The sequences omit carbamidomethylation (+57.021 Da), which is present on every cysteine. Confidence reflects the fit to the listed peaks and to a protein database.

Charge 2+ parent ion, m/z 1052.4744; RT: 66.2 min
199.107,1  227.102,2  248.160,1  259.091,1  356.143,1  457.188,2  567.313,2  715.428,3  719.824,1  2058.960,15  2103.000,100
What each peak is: 248.160: y2, 199.107: b2, 457.188: b4
Shortlist:
#1 TPEELAAEAEAEEEDEITK 60%
#2 none of these 40%

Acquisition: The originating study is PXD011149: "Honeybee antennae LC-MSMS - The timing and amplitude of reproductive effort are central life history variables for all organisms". Taxonomy: Apis mellifera. Nurse bee antennae homogenized in liquid nitrogen, urea/thiourea/CHAPS lysis, trypsin digestion, high pH reversed-phase fractionation into 7 fractions; nano-LC-MS/MS on Q Exactive HF with EASY-nLC 1200; label-free quantification in PEAKS. Protein cleavage by trypsin.